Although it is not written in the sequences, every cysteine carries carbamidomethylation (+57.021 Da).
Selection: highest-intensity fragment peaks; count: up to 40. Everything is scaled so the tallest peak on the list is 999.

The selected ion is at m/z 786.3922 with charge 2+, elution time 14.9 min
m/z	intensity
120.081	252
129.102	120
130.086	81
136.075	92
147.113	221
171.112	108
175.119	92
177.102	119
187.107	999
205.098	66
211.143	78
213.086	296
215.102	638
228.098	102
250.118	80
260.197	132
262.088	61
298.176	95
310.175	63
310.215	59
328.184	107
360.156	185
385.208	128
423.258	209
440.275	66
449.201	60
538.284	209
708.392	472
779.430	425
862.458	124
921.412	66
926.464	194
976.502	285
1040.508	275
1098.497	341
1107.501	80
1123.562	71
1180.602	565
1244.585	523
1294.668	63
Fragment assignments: immonium F = 120.081 | y1-18 = 129.102 | y1-17 = 130.086 | immonium Y = 136.075 | y1 = 147.113 | internal-IG = 171.112 | internal-GF-28 = 177.102 | a2 = 187.107 | internal-GF = 205.098 | b2 = 215.102 | y2 = 260.197 | b3-18 = 310.175 | b3 = 328.184 | b4 = 385.208 | y3 = 423.258 | internal-GLDY = 449.201 | y4 = 538.284 | y6 = 708.392 | y7 = 779.430 | b9 = 921.412 | y8 = 926.464 | y9-64 = 976.502 | y9 = 1040.508 | y11-64 = 1180.602 | y11 = 1244.585
Sequences that fit:
  DVIGFNM(ox)AGLDYLK	99%
Modified residues: oxidation on M7; Formula: C71H110N16O22S; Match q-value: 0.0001; Precursor neutral mass: 1570.770 Da; Order taken from the database: D1-V2

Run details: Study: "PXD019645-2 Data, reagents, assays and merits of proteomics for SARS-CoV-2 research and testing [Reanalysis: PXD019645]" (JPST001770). The sample was digested using trypsin. Source instrument: Orbitrap Fusion Lumos.